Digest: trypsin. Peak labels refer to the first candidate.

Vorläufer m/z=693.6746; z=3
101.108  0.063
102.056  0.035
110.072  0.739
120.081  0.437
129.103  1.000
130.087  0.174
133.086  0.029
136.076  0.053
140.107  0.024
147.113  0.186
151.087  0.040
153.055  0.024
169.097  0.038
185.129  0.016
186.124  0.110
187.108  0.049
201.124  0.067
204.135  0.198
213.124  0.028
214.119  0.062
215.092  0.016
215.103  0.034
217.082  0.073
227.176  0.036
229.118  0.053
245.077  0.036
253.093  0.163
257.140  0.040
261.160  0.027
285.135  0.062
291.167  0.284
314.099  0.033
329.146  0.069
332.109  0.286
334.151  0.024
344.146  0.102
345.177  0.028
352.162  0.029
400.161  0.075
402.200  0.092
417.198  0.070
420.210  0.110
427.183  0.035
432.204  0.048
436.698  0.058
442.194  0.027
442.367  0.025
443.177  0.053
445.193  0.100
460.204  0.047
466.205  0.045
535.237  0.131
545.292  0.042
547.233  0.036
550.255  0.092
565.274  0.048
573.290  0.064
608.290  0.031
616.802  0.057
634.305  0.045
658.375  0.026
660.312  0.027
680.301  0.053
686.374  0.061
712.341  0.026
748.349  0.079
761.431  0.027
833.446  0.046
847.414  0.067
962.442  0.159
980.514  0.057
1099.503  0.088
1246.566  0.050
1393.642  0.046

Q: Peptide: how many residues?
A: 18 amino acid residues.

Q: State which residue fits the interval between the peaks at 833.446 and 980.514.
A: Gap 147.068: phenylalanine (F), residue mass 147.068.

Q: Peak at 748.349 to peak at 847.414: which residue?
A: The peaks are 99.065 apart, matching valine (V) with residue mass 99.068.

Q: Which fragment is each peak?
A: y1 147.11, y2 204.14, y3 291.17, y4 420.21, y5 535.24, y6 634.31, y7 748.35, y8 847.41, y9 962.44, y10 1099.50, y10^2 550.26, y11 1246.57, y12 1393.64, b3 345.18, b4 460.20, b5 573.29, b6 686.37, b7 833.45, b8 980.51, b10^2 616.80, y1-H2O 129.10, y1-NH3 130.09, y2-H2O 186.12, y2-NH3 187.11, y4-H2O 402.20, b2-NH3 213.12, b4-H2O 442.19, b4-NH3 443.18, b10-NH3^2 608.29, a1 101.11, a5 545.29, a6 658.38, int DI-CO 201.12, int VN 214.12, int N[Deamidated]V 215.10, int TD 217.08, int II 227.18, int DI 229.12, int DE 245.08, int HN[Deamidated] 253.09, int FH-CO 257.14, int IF 261.16, int FH 285.14, int TDD-H2O 314.10, int N[Deamidated]VN 329.15, int TDD 332.11, int DDI 344.15, int HN[Deamidated]V 352.16, int FHN[Deamidated] 400.16, int FFH 432.20, int TDDI 445.19, int HN[Deamidated]VN 466.21, int FFHN[Deamidated] 547.23, Imm-E 102.06, Imm-H 110.07, Imm-F 120.08

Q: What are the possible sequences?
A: KTDDIIFFHN[Deamidated]VNVDESGK
Confidence: 0.99

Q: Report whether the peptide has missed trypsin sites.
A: missed=1; after K1.

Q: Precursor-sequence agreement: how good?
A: The calculated m/z equals 693.6725; accordingly, the error equals +3.0 ppm.